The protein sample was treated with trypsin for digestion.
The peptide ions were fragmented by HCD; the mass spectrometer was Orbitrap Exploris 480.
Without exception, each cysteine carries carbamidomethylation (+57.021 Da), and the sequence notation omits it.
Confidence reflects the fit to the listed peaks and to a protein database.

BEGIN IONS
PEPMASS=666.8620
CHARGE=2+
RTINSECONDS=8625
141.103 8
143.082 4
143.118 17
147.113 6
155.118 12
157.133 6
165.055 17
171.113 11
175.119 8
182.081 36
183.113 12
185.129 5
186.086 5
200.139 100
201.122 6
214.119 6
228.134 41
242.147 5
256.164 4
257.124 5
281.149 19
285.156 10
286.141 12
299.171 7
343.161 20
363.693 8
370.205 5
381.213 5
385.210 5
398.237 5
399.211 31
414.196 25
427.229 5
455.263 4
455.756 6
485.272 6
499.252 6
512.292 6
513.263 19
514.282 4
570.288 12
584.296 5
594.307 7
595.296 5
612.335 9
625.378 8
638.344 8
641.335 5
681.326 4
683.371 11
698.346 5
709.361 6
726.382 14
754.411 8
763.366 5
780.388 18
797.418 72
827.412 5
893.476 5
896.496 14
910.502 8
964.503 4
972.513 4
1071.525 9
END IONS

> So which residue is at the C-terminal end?
Tyrosine, i.e. Y.

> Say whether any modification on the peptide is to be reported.
No, none to report.

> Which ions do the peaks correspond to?
182.08 -> y1 +Y, 281.15 -> y2 +V, 228.13 -> b2 +NI, 343.16 -> b3 +D, 414.20 -> b4 +A, 513.26 -> b5 +V, 612.34 -> b6 +V, 726.38 -> b7 +N, 797.42 -> b8 +A, 910.50 -> b9 +I, 780.39 -> b8-NH3, 893.48 -> b9-NH3, 964.50 -> b10-NH3, 200.14 -> a2, 485.27 -> a5, 143.08 -> internal AA, 143.12 -> internal AV-CO, 157.13 -> internal AI-CO, 171.11 -> internal AV, 185.13 -> internal AI, 186.09 -> internal NA, 214.12 -> internal VN, 242.15 -> internal AAV, 256.16 -> internal AIA, 285.16 -> internal VNA, 286.14 -> internal DAV, 299.17 -> internal NAI, 370.21 -> internal NAIA, 385.21 -> internal DAVV, 398.24 -> internal VNAI

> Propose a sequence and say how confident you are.
NIDAVVNAIAAVY
How sure: 0.99
Alternatives: none close

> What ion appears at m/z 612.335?
m/z 612.335 is due to b6, that is, the first 6 residues (NIDAVV), charge 1+.

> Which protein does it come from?
Aminotransferase (tyrB, Q1LPM2), residues 386 to 398.

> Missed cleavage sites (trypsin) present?
Zero missed sites.

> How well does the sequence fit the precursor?
Calculation gives m/z 666.8615, hence an error of +0.7 ppm.